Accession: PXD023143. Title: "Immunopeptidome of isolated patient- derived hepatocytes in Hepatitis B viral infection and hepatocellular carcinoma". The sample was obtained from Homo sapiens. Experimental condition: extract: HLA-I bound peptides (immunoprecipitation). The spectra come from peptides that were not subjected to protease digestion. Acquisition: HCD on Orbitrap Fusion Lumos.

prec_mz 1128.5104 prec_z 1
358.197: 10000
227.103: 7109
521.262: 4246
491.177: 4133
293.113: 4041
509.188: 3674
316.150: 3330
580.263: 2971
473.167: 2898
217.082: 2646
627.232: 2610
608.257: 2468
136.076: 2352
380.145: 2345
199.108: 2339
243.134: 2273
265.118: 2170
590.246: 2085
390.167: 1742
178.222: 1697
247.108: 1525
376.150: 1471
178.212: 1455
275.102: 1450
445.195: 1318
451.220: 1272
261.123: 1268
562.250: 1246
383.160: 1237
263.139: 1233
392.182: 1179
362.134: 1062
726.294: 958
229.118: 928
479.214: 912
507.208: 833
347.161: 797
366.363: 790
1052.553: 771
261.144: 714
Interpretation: EYTDVYPEI
Match confidence: 0.99
Runners-up: none in contention
PTMs: none; Mass error: +0.8 ppm; Matched intensity: 73%; Bonds covered: 5 of 8; Precursor neutral mass: 1127.503 Da
Assignments:
y3	358.197
PE internal	227.103
y4	521.262
b4-H2O	491.177
b2	293.113
b4	509.188
TDV internal	316.150
a5	580.263
TD internal	217.082
b5	608.257
Y immonium	136.076
YTD internal	380.145
PE-CO internal	199.108
y2-H2O	243.134
a2	265.118
b5-H2O	590.246
YPE internal	390.167
YP internal	261.123
VY internal	263.139
YTD-H2O internal	362.134
YTDV internal	479.214
y2	261.144